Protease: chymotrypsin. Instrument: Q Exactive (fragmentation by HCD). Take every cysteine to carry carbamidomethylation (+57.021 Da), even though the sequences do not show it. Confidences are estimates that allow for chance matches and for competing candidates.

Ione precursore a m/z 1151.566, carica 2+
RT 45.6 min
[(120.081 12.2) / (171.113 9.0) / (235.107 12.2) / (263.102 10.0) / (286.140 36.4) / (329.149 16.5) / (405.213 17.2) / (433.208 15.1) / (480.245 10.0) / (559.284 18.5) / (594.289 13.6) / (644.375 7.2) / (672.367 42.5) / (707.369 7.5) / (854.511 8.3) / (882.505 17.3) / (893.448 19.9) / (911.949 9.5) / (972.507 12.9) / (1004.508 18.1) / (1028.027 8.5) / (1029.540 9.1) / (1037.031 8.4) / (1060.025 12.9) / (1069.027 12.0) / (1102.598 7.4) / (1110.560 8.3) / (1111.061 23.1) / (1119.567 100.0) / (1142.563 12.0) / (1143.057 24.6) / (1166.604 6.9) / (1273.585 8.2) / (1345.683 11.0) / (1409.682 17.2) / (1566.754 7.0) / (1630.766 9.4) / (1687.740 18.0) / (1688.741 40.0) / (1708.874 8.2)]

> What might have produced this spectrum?
RSVSELPIM[+15.9949]HQDWLNGKEF
Confidence: 99%

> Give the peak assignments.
{"1119.567": "precursor-CH4SO++", "672.367": "b6", "1143.057": "precursor-NH3++", "893.448": "y7", "559.284": "b5", "1004.508": "b17++", "882.505": "b8", "405.213": "y3-H2O", "1409.682": "b12", "594.289": "y5", "1060.025": "b18-H2O++", "120.081": "immonium F", "1142.563": "precursor-H2O++", "1069.027": "b18++", "1345.683": "b12-CH4SO", "480.245": "y4", "911.949": "b15++", "1630.766": "y13", "1029.540": "b9", "854.511": "a8", "1273.585": "y10", "707.369": "y6", "1102.598": "b10-CH4SO", "644.375": "a6", "1166.604": "b10"}

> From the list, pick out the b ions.
b5, b6, b8, b9, b10, b12, b15, b17 and b18.

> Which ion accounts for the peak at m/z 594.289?
m/z 594.289 is identified as y5, representing the last 5 residues (NGKEF), charge 1+.

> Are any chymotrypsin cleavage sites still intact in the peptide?
The missed-cleavage count is 2, with no cut after W13 and L14.

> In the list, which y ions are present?
y4, y5, y6, y7, y10 and y13.